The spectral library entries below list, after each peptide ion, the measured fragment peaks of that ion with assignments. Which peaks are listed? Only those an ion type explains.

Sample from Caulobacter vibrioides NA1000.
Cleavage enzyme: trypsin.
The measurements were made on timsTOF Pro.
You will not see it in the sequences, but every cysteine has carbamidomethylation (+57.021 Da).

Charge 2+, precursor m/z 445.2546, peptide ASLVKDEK
228.170,3166 (internal VK)
244.128,2563 (internal KD)
258.143,3166 (y2-18)
276.156,4733 (y2)
309.677,2812 (y5^2)
391.184,3095 (y3)
501.264,5126 (y4-18)
519.272,7402 (y4)
586.355,2278 (a6)
596.339,1708 (b6-18)
614.352,4091 (b6)
618.340,5834 (y5)
714.407,1743 (y6-17)
731.425,4697 (y6)
818.468,9999 (y7)
889.500,8612 (precursor)
Assignment confidence: near certain, 99%

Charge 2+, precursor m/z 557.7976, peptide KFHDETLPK
226.155,319 (y2-18)
244.165,1011 (y2)
484.744,198 (b8^2)
528.260,433 (b4)
549.285,724 (precursor-17^2)
587.338,436 (y5)
702.363,458 (y6)
740.341,236 (b6-18)
758.346,274 (b6)
839.425,2221 (y7)
871.433,1305 (b7)
1114.591,9999 (precursor)
Assignment confidence: near certain, 99%

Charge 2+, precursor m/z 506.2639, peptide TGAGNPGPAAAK
230.113,135 (b3)
243.109,180 (internal AGN)
287.134,238 (b4)
289.187,231 (y3)
297.155,292 (internal GPAA)
360.223,125 (y4)
363.200,177 (y8^2)
383.170,300 (b5-18)
384.152,666 (b5-17)
394.210,460 (internal PGPAA)
401.178,1139 (b5)
457.278,718 (y5)
465.246,645 (internal PGPAAA)
514.299,1255 (y6)
538.226,121 (b7-17)
555.259,121 (b7)
611.351,9999 (y7)
725.396,798 (y8)
782.415,1921 (y9)
794.389,122 (b10)
853.449,584 (y10)
893.456,221 (y11-17)
910.464,351 (y11)
1011.526,968 (precursor)
Assignment confidence: near certain, 99%

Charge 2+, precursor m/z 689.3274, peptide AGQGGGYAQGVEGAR
239.116,384 (b3-18)
303.175,669 (y3)
411.160,483 (b6-17)
432.220,974 (y4)
588.310,2666 (y6)
616.290,1561 (y13-18^2)
644.800,896 (y14-18^2)
662.288,739 (b8)
680.320,731 (precursor-18^2)
680.822,1908 (precursor-17^2)
699.336,772 (y7-17)
716.366,2444 (y7)
787.405,3027 (y8)
790.355,471 (b9)
933.443,483 (y9-17)
950.468,1284 (y9)
1007.491,4397 (y10)
1064.514,1086 (y11)
1075.482,396 (b12)
1121.529,2007 (y12)
1249.594,2461 (y13)
1306.614,376 (y14)
1377.650,9999 (precursor)
Assignment confidence: near certain, 99%